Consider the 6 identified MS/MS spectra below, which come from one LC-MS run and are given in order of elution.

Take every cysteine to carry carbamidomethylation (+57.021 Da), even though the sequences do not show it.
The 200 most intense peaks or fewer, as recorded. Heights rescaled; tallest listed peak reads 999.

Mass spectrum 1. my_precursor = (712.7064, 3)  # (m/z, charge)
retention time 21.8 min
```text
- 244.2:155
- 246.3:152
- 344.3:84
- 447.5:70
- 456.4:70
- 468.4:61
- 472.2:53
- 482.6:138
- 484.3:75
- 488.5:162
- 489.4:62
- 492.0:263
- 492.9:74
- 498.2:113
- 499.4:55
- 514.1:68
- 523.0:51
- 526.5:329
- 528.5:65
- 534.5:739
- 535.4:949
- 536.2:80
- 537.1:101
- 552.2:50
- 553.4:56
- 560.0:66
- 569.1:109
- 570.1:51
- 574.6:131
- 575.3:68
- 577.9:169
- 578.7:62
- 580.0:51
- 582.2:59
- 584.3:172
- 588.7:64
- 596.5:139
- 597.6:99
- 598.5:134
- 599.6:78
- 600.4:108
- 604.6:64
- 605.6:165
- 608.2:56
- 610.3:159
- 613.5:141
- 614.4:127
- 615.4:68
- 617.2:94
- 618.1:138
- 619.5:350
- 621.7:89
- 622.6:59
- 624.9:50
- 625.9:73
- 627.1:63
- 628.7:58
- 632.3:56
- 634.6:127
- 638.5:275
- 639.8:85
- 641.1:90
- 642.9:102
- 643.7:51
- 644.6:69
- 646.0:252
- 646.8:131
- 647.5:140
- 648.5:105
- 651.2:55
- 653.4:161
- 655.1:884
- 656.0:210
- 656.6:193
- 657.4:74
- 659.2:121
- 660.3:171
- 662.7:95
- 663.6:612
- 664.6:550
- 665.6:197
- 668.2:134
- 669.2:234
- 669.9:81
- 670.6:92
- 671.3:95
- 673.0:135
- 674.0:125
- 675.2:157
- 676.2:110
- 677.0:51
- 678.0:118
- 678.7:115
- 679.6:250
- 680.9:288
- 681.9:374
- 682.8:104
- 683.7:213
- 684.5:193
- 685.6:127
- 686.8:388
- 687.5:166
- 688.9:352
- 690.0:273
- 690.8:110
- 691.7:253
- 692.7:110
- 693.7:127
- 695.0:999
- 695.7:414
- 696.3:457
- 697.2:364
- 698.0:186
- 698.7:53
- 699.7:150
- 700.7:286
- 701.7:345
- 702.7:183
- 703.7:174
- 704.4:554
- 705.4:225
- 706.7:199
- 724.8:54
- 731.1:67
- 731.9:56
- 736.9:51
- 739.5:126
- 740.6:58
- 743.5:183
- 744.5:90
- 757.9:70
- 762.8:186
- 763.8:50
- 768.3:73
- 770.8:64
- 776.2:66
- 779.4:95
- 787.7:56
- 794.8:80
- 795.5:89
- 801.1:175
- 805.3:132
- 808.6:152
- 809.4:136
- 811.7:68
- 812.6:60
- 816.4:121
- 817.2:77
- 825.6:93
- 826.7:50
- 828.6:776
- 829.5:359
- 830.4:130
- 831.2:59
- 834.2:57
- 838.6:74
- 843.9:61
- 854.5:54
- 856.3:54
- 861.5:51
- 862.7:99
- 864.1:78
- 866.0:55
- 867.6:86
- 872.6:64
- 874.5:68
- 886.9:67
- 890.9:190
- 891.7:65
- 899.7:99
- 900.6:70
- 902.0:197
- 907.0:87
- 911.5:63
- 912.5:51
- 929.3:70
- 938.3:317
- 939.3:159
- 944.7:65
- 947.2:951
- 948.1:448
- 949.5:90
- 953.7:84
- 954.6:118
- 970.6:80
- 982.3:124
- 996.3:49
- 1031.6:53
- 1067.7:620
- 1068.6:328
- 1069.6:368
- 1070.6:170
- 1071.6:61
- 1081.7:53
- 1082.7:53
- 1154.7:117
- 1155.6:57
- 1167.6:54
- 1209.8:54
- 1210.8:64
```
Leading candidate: RAASAAGASPAASPAAPESGTIPK - 0.99
Assignments:
- 947.2: b22²⁺
- 535.4: b13²⁺
- 655.1: b16²⁺
- 828.6: y8
- 534.5: y11²⁺
- 1067.7: y11
- 1069.6: b13
- 829.5: y8 M+1
- 619.5: b15²⁺
- 526.5: b13-H2O²⁺
- 1068.6: y11 M+1
- 492.0: b12²⁺
- 743.5: b9
- 1070.6: b13 M+1
- 577.9: y12²⁺
- 244.2: y2
- 613.5: y13²⁺
- 805.3: y18²⁺
- 1154.7: y12
- 899.7: y9
- 744.5: b9 M+1
- 970.6: y10
- 900.6: y9 M+1
- 911.5: b11
- 1155.6: y12 M+1

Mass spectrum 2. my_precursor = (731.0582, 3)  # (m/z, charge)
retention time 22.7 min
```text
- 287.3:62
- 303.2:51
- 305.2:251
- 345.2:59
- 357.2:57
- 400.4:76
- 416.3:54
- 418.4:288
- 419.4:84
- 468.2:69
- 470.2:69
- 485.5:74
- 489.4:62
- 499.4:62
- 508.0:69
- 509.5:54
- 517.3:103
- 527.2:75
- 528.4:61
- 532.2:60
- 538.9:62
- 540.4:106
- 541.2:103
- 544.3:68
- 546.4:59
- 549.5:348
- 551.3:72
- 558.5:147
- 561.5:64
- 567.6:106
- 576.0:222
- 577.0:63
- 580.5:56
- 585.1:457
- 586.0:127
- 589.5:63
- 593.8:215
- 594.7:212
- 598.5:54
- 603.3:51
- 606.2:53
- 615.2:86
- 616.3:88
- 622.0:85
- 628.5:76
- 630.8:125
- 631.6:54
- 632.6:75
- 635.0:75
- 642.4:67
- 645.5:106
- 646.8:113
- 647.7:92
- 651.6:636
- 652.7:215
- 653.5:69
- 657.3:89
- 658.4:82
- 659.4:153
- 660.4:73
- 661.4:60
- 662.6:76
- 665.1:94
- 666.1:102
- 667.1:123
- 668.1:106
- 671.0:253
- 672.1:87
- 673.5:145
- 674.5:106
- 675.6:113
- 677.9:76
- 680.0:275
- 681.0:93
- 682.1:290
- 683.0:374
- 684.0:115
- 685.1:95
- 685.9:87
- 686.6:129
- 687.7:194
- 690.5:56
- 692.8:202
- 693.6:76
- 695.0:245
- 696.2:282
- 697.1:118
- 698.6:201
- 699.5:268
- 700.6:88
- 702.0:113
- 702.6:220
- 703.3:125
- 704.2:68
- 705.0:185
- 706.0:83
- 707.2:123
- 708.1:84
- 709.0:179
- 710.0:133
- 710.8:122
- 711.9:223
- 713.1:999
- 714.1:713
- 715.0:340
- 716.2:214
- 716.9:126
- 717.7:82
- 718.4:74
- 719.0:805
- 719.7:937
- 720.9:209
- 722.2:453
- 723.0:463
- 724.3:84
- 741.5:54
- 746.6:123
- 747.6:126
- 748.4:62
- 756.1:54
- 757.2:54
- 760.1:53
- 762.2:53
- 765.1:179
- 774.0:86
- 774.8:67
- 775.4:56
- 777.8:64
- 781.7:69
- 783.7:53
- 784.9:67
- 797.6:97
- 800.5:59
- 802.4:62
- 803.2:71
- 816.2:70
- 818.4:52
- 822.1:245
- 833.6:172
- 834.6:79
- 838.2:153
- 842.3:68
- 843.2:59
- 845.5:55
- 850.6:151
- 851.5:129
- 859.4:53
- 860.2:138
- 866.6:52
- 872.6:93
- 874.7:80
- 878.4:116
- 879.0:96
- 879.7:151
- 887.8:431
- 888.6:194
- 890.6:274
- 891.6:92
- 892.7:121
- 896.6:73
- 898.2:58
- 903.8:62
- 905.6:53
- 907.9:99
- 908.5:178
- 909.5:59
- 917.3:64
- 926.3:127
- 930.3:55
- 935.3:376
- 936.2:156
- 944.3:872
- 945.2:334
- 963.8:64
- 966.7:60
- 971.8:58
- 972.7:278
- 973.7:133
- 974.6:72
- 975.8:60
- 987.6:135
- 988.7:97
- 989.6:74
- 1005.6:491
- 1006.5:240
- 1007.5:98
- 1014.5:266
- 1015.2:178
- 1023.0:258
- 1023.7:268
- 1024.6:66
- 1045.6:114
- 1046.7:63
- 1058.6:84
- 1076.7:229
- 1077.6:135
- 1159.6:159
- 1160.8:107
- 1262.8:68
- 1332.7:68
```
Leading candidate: ITGKNQVTATTADGSTQVIGTK - 0.99
Assignments:
- 944.3: b19²⁺
- 651.6: b13²⁺
- 1005.6: y10
- 585.1: b12-H2O²⁺
- 887.8: b18²⁺
- 935.3: b19-H2O²⁺
- 549.5: b11-H2O²⁺
- 418.4: y4
- 972.7: b20²⁺
- 680.0: b14²⁺
- 890.6: y9
- 1014.5: b10
- 305.2: y3
- 1006.5: y10 M+1
- 1076.7: y11
- 833.6: y8
- 838.2: b17²⁺
- 558.5: b11²⁺
- 1077.6: y11 M+1
- 746.6: y7
- 675.6: y14²⁺
- 645.5: y6
- 517.3: y5
- 891.6: y9 M+1
- 774.0: b16²⁺
- 419.4: y4 M+1
- 834.6: y8 M+1
- 642.4: b6
- 741.5: b7

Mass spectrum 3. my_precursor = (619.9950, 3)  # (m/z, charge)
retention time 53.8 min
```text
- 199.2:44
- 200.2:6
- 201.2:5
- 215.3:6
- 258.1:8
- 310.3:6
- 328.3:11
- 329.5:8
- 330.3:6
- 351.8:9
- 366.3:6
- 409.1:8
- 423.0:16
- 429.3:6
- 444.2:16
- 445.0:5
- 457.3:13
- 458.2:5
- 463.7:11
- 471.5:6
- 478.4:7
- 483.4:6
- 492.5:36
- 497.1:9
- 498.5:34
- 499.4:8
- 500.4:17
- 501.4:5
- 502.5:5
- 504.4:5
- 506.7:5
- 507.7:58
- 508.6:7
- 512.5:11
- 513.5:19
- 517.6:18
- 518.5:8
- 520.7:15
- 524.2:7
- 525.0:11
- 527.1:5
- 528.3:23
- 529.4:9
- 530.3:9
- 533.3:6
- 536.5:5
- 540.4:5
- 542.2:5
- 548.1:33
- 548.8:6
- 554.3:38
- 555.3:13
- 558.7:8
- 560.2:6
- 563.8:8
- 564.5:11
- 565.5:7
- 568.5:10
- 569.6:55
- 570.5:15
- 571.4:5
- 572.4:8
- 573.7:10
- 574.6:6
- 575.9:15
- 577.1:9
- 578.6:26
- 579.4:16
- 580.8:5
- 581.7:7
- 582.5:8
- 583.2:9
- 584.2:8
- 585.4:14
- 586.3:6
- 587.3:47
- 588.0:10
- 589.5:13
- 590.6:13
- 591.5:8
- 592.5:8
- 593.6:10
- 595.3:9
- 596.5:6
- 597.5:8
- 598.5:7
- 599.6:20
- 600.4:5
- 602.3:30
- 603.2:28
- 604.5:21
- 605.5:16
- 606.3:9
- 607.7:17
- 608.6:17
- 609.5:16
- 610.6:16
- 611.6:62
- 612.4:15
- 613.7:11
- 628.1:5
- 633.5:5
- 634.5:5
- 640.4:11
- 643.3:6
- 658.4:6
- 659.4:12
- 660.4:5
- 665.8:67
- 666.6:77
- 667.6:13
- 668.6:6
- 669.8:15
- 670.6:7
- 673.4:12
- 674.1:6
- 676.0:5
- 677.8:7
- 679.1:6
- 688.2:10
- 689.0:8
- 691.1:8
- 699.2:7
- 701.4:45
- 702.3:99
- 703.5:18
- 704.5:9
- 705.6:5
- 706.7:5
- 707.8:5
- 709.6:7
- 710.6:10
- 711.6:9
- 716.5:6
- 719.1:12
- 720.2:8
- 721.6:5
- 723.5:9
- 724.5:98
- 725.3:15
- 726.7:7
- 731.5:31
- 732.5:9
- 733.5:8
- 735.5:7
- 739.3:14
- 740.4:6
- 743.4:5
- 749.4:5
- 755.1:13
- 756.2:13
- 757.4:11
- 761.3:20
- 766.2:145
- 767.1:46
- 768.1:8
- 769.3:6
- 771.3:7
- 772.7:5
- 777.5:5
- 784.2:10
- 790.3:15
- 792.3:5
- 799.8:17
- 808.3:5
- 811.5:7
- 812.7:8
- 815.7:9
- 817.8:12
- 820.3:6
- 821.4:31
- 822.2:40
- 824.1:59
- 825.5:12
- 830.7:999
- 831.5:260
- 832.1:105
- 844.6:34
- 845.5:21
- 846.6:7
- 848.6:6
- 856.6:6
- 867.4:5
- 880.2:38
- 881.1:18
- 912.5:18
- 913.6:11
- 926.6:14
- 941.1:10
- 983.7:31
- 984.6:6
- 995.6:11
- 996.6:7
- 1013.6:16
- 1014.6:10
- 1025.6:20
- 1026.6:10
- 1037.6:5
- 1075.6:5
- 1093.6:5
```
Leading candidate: VVEEAPSIFLDPETRR - 0.90
Assignments:
- 830.7: y14²⁺
- 766.2: y13²⁺
- 665.8: y11²⁺
- 701.4: y12²⁺
- 199.2: b2
- 880.2: y15²⁺
- 528.3: b5
- 529.4: b5 M+1

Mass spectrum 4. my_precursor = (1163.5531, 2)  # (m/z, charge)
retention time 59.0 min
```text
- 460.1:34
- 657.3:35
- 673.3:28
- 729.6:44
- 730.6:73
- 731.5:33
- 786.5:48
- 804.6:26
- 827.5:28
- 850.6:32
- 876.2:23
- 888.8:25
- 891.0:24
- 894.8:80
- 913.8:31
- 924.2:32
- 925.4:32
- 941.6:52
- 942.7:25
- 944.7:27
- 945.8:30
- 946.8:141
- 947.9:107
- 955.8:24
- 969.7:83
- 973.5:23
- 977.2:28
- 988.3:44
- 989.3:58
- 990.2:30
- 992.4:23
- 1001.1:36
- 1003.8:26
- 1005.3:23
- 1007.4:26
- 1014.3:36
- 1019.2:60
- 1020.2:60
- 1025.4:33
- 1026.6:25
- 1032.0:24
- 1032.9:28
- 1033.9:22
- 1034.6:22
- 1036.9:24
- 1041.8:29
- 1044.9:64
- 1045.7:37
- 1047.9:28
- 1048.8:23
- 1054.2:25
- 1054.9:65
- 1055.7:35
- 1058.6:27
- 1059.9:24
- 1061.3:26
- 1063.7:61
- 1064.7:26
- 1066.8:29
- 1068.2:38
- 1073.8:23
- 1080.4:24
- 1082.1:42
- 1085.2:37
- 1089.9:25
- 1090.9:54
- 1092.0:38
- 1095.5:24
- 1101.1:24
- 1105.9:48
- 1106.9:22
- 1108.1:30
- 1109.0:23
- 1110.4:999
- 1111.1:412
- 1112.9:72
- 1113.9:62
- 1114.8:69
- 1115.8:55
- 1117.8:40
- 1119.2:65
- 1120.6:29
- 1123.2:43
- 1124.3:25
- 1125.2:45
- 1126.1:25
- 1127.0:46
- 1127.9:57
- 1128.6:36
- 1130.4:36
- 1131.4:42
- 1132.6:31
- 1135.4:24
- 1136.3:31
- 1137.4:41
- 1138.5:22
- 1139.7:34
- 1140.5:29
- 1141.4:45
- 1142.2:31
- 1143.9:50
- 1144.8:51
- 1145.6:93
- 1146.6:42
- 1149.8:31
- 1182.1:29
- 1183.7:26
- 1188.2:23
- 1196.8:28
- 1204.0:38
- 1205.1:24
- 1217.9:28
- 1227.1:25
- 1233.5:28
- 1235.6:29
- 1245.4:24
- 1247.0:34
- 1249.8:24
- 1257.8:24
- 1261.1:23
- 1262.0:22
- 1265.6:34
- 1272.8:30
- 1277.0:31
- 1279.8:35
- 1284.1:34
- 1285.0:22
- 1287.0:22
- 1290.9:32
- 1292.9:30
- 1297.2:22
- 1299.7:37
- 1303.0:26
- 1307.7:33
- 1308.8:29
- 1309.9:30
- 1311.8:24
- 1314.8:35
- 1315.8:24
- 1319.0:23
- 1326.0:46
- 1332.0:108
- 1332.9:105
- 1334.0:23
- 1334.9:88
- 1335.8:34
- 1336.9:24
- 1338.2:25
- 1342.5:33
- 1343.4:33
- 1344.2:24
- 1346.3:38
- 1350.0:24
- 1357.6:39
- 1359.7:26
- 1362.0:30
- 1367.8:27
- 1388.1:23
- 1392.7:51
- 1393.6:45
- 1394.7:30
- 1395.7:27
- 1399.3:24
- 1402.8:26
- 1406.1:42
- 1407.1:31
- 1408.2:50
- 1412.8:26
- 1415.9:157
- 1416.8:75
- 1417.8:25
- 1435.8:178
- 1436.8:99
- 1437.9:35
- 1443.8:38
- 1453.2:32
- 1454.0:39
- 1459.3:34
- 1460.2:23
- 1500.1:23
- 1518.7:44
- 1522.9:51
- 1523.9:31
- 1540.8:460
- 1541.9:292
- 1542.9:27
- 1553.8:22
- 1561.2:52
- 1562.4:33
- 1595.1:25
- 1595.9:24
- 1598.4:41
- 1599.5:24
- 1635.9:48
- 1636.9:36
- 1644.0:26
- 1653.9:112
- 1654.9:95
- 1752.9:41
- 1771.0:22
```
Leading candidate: VCEGQVLPEMEIHLQTDAEK - 0.99
Assignments:
- 1540.8: y13
- 1541.9: y13 M+1
- 1653.9: y14
- 1654.9: y14 M+1
- 969.7: y17²⁺
- 941.6: y8
- 1752.9: y15
- 1443.8: y12
- 1314.8: y11
- 1183.7: y10
- 942.7: y8 M+1
- 1315.8: y11 M+1

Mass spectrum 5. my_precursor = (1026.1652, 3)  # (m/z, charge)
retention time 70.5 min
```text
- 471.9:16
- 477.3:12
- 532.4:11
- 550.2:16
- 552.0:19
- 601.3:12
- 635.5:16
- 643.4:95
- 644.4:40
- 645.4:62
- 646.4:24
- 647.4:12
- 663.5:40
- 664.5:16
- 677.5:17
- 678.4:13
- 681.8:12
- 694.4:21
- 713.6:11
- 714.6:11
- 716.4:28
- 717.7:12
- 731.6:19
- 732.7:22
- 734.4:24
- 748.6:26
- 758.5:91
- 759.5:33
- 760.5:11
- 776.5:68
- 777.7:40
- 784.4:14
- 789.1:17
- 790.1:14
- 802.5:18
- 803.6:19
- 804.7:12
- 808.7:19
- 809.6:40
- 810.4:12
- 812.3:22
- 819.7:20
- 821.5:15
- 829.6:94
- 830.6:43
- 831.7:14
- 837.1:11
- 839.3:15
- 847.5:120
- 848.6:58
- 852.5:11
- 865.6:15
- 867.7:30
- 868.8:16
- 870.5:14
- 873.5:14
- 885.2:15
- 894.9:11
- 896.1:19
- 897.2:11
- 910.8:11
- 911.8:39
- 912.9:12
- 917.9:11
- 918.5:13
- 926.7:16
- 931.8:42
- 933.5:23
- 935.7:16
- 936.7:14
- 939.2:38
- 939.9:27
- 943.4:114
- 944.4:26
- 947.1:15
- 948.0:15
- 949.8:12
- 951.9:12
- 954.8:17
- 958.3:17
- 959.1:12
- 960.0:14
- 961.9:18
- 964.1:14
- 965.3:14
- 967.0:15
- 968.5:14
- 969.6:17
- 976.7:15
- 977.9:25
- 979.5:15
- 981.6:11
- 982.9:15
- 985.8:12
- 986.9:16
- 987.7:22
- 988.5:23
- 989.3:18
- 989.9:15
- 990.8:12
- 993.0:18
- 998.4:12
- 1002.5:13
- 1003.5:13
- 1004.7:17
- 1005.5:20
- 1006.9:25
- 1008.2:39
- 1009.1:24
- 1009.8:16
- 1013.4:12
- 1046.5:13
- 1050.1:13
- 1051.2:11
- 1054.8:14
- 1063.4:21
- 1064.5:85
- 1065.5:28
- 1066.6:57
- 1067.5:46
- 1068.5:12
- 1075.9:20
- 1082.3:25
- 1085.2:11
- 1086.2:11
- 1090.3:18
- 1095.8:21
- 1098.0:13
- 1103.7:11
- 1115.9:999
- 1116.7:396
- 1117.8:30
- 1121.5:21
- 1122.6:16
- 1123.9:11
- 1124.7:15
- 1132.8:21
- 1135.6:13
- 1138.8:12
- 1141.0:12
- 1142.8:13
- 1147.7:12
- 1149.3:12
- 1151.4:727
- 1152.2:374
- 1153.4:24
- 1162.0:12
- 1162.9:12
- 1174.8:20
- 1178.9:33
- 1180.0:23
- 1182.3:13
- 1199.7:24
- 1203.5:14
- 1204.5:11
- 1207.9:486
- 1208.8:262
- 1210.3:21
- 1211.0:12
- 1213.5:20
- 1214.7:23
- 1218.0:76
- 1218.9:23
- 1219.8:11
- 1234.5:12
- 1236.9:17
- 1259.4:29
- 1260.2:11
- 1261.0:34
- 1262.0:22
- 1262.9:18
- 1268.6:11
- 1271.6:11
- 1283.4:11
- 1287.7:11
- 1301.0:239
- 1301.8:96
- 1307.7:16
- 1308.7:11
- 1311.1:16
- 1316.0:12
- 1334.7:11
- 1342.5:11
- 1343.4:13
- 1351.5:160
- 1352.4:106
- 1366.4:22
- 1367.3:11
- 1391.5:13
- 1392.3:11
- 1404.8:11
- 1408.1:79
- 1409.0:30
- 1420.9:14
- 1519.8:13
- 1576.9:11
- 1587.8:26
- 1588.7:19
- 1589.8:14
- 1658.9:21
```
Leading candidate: VYLTWLAPSEEDQATQETQKDPREEL - 0.90
Assignments:
- 1115.9: y19²⁺
- 1151.4: y20²⁺
- 1207.9: y21²⁺
- 1301.0: y22²⁺
- 1351.5: y23²⁺
- 847.5: b7
- 643.4: y5
- 829.6: b7-H2O
- 758.5: y6
- 776.5: b6
- 848.6: b7 M+1
- 830.6: b7-H2O M+1
- 777.7: b6 M+1
- 663.5: b5
- 644.4: y5 M+1
- 759.5: y6 M+1
- 748.6: a6
- 664.5: b5 M+1

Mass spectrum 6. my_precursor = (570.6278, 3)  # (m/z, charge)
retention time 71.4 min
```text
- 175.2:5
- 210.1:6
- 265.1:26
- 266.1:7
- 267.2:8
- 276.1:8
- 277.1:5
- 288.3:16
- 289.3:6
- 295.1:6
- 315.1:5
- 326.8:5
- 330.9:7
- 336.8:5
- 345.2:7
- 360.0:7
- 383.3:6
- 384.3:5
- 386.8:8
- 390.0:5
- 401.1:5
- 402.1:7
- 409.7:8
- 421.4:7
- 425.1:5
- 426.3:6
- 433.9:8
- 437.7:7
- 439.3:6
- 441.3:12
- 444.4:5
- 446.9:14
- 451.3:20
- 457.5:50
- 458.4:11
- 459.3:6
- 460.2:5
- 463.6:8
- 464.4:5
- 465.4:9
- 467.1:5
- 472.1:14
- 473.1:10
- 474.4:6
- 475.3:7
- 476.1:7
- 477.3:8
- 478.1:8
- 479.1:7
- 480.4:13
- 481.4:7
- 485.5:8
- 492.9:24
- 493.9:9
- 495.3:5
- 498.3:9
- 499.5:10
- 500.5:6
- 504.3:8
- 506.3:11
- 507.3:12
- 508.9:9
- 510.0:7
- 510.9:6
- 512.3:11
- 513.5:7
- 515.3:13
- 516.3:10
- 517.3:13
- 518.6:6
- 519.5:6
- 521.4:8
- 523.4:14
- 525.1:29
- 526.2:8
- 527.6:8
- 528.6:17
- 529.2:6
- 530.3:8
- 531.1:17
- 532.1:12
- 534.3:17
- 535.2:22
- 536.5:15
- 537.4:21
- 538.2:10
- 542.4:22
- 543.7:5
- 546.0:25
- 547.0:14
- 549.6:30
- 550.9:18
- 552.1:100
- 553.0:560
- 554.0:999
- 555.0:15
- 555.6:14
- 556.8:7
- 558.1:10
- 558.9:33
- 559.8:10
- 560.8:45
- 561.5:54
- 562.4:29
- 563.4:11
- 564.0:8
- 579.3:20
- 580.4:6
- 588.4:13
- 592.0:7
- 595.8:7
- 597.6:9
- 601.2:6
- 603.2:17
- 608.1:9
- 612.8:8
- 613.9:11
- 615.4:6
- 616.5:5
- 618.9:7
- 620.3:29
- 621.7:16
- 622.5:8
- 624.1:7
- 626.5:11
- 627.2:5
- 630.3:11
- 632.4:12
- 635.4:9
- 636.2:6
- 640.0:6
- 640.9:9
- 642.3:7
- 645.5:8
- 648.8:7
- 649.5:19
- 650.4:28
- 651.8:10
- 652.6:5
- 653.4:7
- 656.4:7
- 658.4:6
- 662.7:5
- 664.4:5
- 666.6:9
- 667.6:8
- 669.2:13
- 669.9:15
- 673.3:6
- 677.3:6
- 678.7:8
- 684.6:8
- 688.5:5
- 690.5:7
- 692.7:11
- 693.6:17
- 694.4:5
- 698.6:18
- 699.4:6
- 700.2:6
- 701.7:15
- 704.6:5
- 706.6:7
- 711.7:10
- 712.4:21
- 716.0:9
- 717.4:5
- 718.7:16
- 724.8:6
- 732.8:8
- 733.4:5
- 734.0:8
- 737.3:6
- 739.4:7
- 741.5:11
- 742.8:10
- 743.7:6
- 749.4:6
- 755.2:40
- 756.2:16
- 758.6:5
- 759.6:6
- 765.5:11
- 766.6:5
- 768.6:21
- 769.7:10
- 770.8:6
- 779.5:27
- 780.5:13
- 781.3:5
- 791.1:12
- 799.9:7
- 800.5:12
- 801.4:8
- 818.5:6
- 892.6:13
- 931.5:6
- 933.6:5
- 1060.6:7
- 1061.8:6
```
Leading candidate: INMFNPTLEAQYIR - 0.90
Assignments:
- 457.5: b8-H2O²⁺
- 620.3: b5
- 650.4: y5
- 779.5: y6
- 546.0: y9²⁺
- 768.6: b13²⁺
- 451.3: y3
- 579.3: y4
- 780.5: y6 M+1
- 580.4: y4 M+1

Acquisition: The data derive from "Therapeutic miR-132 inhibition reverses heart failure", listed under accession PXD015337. The origin of the sample is Rattus norvegicus. Sample conditions: material: neonatal rat cardiomyocytes, membrane protein fraction. The digesting enzyme was trypsin. What were the spectra measured on? Orbitrap Fusion Lumos. The fragment scans are low resolution (about ±0.5 m/z).